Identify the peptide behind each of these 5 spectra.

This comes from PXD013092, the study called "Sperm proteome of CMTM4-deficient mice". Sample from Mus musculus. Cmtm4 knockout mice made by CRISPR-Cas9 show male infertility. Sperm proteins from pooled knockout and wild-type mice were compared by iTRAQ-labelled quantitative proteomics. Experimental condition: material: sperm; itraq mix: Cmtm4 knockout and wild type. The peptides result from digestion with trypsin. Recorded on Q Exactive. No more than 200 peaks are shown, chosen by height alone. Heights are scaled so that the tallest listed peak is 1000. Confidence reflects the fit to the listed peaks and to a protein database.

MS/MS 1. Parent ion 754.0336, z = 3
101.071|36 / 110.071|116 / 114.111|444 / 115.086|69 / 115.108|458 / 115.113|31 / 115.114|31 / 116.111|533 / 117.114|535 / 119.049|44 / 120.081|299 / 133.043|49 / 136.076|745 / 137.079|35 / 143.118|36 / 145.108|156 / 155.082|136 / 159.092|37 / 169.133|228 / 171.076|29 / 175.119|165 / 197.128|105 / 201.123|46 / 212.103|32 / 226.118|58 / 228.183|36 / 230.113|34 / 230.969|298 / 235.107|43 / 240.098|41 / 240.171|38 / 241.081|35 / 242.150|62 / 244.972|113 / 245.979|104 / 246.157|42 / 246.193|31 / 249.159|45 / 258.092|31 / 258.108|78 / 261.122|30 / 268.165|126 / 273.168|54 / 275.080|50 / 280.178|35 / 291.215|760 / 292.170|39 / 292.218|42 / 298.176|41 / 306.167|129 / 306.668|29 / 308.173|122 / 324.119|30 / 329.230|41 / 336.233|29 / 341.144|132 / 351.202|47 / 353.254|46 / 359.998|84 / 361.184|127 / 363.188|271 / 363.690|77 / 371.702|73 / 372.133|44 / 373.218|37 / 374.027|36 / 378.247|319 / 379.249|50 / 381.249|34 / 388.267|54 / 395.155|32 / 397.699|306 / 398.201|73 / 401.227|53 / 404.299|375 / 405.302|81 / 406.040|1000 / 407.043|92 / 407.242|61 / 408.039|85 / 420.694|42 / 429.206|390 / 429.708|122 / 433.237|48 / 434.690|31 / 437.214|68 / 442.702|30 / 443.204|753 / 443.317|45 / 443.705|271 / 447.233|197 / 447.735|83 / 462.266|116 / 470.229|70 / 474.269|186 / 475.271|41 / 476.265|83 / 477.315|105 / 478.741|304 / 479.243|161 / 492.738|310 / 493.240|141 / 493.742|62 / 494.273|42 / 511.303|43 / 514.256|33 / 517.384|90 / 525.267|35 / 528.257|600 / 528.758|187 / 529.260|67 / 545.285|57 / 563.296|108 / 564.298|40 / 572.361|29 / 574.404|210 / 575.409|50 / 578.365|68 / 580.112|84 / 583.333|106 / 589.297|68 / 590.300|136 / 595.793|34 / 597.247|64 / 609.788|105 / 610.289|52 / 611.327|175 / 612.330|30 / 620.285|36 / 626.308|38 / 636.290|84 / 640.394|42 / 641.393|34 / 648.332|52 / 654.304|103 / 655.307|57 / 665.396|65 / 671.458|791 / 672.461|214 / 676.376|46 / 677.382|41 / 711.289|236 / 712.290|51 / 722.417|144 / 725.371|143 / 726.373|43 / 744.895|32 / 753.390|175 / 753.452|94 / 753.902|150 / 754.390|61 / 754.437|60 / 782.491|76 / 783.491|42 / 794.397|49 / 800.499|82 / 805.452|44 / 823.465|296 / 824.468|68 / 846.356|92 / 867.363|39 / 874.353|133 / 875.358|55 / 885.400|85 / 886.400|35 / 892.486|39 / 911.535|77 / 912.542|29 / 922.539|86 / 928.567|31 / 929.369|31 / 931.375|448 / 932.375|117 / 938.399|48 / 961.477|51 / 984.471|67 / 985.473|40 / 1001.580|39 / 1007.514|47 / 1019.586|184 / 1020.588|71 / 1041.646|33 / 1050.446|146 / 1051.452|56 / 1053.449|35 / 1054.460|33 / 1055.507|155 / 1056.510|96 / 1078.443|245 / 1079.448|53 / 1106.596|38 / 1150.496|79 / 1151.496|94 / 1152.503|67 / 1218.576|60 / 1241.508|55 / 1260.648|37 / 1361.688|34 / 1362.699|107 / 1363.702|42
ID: (+144.10)-YEC(+57.02)NYGFYPVTGSTVSK(+144.10) [confident]
Ions assigned:
291.215  y1
378.247  y2
477.315  y3
578.365  y4
665.396  y5
722.417  y6
823.465  y7
922.539  y8
1019.586  y9
308.173  b1
437.214  b2
597.247  b3
711.289  b4
874.353  b5
931.375  b6
1078.443  b7
1241.508  b8
805.452  y7-H2O
1001.580  y9-H2O
280.178  a1
846.356  a5
1050.446  a7
298.176  internal PVT
120.081  immonium F
133.043  immonium C(cam)
136.076  immonium Y
145.108  intact tag
114.111  reporter ion
115.108  reporter ion
115.113  reporter ion
115.114  reporter ion
116.111  reporter ion
117.114  reporter ion
137.079  immonium Y 13C
292.218  y1 13C
379.249  y2 13C
712.290  b4 13C
824.468  y7 13C
875.358  b5 13C
932.375  b6 13C
1020.588  y9 13C
1051.452  a7 13C
1079.448  b7 13C

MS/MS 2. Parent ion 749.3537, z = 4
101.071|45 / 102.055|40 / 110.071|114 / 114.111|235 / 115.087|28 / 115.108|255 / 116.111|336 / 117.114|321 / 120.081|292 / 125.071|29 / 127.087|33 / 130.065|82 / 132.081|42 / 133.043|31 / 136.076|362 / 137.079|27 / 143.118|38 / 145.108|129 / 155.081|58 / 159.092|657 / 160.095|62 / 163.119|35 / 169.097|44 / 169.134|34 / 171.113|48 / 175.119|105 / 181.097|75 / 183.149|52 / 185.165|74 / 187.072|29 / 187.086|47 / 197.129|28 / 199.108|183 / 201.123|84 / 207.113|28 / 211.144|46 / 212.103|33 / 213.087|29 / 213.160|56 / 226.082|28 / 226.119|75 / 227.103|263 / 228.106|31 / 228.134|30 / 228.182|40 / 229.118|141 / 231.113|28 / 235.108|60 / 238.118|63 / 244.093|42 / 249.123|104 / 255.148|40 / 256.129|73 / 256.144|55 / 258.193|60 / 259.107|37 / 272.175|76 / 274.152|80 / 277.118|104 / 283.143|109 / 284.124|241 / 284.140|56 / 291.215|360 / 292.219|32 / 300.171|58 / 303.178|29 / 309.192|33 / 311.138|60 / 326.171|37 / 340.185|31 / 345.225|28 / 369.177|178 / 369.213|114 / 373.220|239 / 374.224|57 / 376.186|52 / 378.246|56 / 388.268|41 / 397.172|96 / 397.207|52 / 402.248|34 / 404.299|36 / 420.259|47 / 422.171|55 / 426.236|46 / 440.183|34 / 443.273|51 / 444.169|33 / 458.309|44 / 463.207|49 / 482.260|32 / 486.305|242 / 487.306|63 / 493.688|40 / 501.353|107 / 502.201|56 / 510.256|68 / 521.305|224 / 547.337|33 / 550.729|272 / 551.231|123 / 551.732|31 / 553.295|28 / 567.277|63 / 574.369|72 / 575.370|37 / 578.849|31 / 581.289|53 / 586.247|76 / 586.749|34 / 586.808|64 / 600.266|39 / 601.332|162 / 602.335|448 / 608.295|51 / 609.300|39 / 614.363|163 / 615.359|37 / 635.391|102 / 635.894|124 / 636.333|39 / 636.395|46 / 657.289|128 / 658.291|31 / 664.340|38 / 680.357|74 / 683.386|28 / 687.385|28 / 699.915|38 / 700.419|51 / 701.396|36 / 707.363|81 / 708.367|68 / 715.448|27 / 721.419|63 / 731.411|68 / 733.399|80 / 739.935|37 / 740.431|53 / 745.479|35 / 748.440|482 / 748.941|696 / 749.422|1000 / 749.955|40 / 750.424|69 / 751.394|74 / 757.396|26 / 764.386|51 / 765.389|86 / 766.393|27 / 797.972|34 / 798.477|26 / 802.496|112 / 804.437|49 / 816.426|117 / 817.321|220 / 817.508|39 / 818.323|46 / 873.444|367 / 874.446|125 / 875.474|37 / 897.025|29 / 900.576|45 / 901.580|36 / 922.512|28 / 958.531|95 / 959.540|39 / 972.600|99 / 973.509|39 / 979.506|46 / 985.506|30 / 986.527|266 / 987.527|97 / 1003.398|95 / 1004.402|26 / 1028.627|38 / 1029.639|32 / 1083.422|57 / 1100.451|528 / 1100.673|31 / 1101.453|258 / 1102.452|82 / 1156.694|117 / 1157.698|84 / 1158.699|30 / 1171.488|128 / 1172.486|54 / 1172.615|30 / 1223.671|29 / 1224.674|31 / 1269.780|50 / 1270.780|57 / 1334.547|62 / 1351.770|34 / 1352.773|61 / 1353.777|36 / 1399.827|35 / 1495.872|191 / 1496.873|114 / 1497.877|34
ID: (+144.10)-EVIQSDGLWLVEFYAPWC(+57.02)GHC(+57.02)QR [probable]
Ions assigned:
175.119  y1
303.178  y2
463.207  y3
600.266  y4
657.289  y5
817.321  y6
1003.398  y7
502.201  y7++
1100.451  y8
550.729  y8++
1171.488  y9
586.247  y9++
1334.547  y10
274.152  b1
373.220  b2
486.305  b3
614.363  b4
701.396  b5
816.426  b6
873.444  b7
986.527  b8
1172.615  b9
493.688  y7-NH3++
1083.422  y8-NH3
683.386  b5-H2O
345.225  a2
458.309  a3
958.531  a8
143.118  internal GL-CO
169.097  internal AP
171.113  internal GL
185.165  internal VI-CO
201.123  internal VE-CO
207.113  internal YA-CO
213.160  internal VI
229.118  internal VE
235.108  internal YA
249.123  internal EF-CO
256.144  internal PW-CO
259.107  internal EF-H2O
272.175  internal LW-CO
277.118  internal EF
283.143  internal FY-CO
284.140  internal PW
300.171  internal LW
311.138  internal FY
376.186  internal VEF
422.171  internal EFY-H2O
440.183  internal EFY
444.169  internal PWC(+57.02)
101.071  immonium Q
102.055  immonium E
110.071  immonium H
120.081  immonium F
133.043  immonium C(cam)
136.076  immonium Y
159.092  immonium W
145.108  intact tag
114.111  reporter ion
115.108  reporter ion
116.111  reporter ion
117.114  reporter ion
137.079  immonium Y 13C
160.095  immonium W 13C
374.224  b2 13C
487.306  b3 13C
551.231  y8++ 13C
551.732  y8++ 13C2
586.749  y9++ 13C
658.291  y5 13C
818.323  y6 13C
874.446  b7 13C
959.540  a8 13C
987.527  b8 13C
1004.402  y7 13C
1101.453  y8 13C
1102.452  y8 13C2
1172.486  y9 13C

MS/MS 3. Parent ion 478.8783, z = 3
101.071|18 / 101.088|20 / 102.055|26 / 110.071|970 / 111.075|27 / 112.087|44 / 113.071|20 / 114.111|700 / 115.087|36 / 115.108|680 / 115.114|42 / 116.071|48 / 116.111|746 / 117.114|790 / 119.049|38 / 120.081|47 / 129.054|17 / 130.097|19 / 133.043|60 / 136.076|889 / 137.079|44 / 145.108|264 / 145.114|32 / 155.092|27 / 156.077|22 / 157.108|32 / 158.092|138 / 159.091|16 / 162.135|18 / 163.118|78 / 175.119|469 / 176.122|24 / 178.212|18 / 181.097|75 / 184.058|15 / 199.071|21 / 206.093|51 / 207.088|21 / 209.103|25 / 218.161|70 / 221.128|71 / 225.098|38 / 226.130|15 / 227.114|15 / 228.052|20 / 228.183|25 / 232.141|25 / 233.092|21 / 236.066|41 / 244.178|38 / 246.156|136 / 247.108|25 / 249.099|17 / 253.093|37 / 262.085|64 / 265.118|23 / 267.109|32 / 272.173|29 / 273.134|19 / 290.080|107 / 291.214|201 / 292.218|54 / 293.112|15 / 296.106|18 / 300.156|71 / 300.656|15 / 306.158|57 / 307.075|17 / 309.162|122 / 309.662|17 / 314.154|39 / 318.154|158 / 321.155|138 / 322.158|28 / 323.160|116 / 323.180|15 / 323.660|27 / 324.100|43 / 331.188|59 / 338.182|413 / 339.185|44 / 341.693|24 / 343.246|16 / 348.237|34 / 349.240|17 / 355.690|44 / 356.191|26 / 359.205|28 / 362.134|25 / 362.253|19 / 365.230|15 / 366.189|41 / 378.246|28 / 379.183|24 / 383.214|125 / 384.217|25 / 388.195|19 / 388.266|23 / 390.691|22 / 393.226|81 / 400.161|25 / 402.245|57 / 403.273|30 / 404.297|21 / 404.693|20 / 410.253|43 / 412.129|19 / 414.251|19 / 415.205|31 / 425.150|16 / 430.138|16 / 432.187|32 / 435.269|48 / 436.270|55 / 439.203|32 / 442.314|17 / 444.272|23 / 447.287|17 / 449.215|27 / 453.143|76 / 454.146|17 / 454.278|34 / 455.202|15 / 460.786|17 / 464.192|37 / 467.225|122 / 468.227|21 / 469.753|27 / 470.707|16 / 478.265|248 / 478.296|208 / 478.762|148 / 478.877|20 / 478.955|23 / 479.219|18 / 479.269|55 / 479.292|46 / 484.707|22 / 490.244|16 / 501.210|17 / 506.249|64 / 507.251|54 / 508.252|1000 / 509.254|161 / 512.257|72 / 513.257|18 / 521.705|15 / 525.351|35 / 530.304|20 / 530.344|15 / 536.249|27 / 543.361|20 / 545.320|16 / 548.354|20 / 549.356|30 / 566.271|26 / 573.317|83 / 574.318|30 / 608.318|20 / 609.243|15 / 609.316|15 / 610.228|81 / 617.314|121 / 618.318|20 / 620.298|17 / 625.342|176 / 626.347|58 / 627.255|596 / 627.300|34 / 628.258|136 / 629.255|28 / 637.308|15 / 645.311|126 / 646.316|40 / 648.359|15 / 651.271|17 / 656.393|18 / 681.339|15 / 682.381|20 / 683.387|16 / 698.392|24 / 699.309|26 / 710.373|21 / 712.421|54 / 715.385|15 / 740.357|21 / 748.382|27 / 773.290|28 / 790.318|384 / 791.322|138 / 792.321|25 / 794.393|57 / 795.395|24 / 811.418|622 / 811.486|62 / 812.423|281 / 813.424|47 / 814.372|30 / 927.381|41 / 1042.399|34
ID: (+144.10)-TFDHYC(+57.02)EYR [confident]
Ions assigned:
175.119  y1
338.182  y2
467.225  y3
627.255  y4
790.318  y5
927.381  y6
464.192  y6++
1042.399  y7
521.705  y7++
246.156  b1
393.226  b2
508.252  b3
645.311  b4
323.160  b4++
404.693  b5++
484.707  b6++
157.108  y1-H2O
158.092  y1-NH3
321.155  y2-NH3
449.215  y3-H2O
609.243  y4-H2O
610.228  y4-NH3
773.290  y5-NH3
490.244  b3-H2O
627.300  b4-H2O
314.154  b4-H2O++
218.161  a1
365.230  a2
617.314  a4
478.877  precursor+++
225.098  internal DH-CO
253.093  internal DH
262.085  internal C(+57.02)E-CO
265.118  internal EY-CO
290.080  internal C(+57.02)E
293.112  internal EY
296.106  internal YC(+57.02)-CO
324.100  internal YC(+57.02)
400.161  internal FDH
453.143  internal YC(+57.02)E
102.055  immonium E
110.071  immonium H
112.087  immonium R-NH3
120.081  immonium F
133.043  immonium C(cam)
136.076  immonium Y
145.108  intact tag
114.111  reporter ion
115.108  reporter ion
115.114  reporter ion
116.111  reporter ion
117.114  reporter ion
111.075  immonium H 13C
137.079  immonium Y 13C
176.122  y1 13C
322.158  y2-NH3 13C
323.660  b4++ 13C
339.185  y2 13C
454.146  internal YC(+57.02)E 13C
468.227  y3 13C
509.254  b3 13C
618.318  a4 13C
628.258  y4 13C
646.316  b4 13C
791.322  y5 13C
792.321  y5 13C2

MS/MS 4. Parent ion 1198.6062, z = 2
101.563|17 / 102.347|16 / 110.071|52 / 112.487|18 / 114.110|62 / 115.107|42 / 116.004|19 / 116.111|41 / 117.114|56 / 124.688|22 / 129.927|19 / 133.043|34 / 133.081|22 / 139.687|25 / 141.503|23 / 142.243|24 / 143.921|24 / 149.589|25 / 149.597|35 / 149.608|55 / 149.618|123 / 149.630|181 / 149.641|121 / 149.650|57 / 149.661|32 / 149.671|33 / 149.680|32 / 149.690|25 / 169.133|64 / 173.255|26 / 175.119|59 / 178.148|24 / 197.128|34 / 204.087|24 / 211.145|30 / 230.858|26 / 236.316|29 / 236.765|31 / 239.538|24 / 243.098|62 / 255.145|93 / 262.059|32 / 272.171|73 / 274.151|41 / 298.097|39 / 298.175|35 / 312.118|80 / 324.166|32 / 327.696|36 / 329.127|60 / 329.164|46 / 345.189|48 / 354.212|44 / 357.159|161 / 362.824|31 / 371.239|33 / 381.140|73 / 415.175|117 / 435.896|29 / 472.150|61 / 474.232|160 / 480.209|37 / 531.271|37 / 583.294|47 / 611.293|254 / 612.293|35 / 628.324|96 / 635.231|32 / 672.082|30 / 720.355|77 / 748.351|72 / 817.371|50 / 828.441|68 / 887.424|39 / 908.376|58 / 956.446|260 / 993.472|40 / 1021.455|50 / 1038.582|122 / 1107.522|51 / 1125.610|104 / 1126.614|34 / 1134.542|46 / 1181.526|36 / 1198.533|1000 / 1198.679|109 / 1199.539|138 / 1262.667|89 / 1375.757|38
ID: (+144.10)-EAEHHC(+57.02)LLHSPIPVTC(+57.02)PVR [confident]
Ions assigned:
175.119  y1
371.239  y3
531.271  y4
828.441  y7
1038.582  y9
1125.610  y10
1262.667  y11
1375.757  y12
274.151  b1
345.189  b2
474.232  b3
611.293  b4
748.351  b5
908.376  b6
1021.455  b7
1134.542  b8
354.212  y3-NH3
583.294  a4
720.355  a5
993.472  a7
298.175  internal SPI
357.159  internal C(+57.02)PV
110.071  immonium H
133.043  immonium C(cam)
114.110  reporter ion
115.107  reporter ion
116.111  reporter ion
117.114  reporter ion
612.293  b4 13C
1126.614  y10 13C

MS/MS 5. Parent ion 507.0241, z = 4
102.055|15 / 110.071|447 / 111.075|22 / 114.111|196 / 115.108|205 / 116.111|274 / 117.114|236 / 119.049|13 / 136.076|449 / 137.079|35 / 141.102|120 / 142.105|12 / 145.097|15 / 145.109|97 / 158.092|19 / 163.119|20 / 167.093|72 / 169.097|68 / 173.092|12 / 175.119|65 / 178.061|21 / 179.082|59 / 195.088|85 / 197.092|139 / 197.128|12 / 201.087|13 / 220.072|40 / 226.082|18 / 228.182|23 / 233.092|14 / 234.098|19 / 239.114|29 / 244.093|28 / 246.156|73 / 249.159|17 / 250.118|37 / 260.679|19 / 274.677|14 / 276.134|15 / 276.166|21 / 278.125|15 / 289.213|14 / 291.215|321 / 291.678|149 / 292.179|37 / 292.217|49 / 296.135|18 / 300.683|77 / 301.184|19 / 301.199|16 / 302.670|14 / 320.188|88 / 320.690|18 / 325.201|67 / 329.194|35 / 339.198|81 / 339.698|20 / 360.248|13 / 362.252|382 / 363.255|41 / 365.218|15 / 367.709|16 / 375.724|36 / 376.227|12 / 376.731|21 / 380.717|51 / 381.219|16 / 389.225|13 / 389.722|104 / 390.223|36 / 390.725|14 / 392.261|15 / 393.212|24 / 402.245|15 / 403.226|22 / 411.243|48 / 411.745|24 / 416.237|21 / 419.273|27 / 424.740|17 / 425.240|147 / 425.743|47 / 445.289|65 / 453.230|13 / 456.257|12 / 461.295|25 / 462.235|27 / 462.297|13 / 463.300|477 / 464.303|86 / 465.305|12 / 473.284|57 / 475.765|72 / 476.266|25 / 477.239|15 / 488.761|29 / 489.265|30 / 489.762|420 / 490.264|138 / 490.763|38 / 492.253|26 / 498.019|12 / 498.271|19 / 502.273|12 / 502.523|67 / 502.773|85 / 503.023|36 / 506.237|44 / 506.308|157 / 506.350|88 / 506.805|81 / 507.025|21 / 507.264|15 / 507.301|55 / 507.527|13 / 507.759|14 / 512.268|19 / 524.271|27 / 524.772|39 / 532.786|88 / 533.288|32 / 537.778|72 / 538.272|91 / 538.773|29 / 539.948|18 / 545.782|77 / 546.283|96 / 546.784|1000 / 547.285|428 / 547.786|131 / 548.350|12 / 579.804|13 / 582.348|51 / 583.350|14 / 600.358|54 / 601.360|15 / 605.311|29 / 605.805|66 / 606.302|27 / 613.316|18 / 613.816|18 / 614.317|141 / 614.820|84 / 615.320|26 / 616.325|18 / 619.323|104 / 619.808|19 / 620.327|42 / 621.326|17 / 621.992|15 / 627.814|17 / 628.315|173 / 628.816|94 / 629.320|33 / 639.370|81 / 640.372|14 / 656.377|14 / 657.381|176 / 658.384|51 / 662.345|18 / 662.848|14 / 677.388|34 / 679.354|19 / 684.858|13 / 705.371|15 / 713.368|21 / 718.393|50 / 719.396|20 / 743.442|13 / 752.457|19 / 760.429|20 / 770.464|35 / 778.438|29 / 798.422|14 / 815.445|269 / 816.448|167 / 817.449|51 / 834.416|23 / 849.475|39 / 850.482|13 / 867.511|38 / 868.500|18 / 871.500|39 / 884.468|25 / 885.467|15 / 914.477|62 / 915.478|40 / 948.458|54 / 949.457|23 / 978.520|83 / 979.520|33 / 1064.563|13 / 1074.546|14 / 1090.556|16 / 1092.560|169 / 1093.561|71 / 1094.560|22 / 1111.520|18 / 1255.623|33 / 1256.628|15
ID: (+144.10)-MK(+144.10)ETAENYLGHTAK(+144.10) [confident]
Ions assigned:
291.215  y1
362.252  y2
463.300  y3
600.358  y4
300.683  y4++
657.381  y5
329.194  y5++
770.464  y6
548.350  b2
274.677  b2++
677.388  b3
339.198  b3++
778.438  b4
389.722  b4++
849.475  b5
425.240  b5++
978.520  b6
489.762  b6++
1092.560  b7
546.784  b7++
1255.623  b8
628.315  b8++
684.858  b9++
713.368  b10++
445.289  y3-H2O
582.348  y4-H2O
291.678  y4-H2O++
639.370  y5-H2O
320.188  y5-H2O++
752.457  y6-H2O
579.804  y9-H2O++
760.429  b4-H2O
380.717  b4-H2O++
416.237  b5-H2O++
1074.546  b7-H2O
537.778  b7-H2O++
538.272  b7-NH3++
619.808  b8-NH3++
1064.563  a7
502.523  precursor-H2O++++
502.773  precursor-NH3++++
507.025  precursor++++
145.097  internal TA-CO
167.093  internal GH-CO
173.092  internal TA
195.088  internal GH
201.087  internal AE
226.082  internal EN-H2O
239.114  internal HT
244.093  internal EN
278.125  internal GHT-H2O
296.135  internal GHT
402.245  internal K(+144.10)E
102.055  immonium E
110.071  immonium H
136.076  immonium Y
145.109  intact tag
114.111  reporter ion
115.108  reporter ion
116.111  reporter ion
117.114  reporter ion
111.075  immonium H 13C
137.079  immonium Y 13C
292.179  y4-H2O++ 13C
292.217  y1 13C
301.184  y4++ 13C
320.690  y5-H2O++ 13C
339.698  b3++ 13C
363.255  y2 13C
381.219  b4-H2O++ 13C
390.223  b4++ 13C
390.725  b4++ 13C2
425.743  b5++ 13C
464.303  y3 13C
465.305  y3 13C2
490.264  b6++ 13C
490.763  b6++ 13C2
503.023  precursor-NH3++++ 13C
538.773  b7-NH3++ 13C
547.285  b7++ 13C
547.786  b7++ 13C2
583.350  y4-H2O 13C
601.360  y4 13C
628.816  b8++ 13C
629.320  b8++ 13C2
640.372  y5-H2O 13C
658.384  y5 13C
850.482  b5 13C
979.520  b6 13C
1093.561  b7 13C
1094.560  b7 13C2
1256.628  b8 13C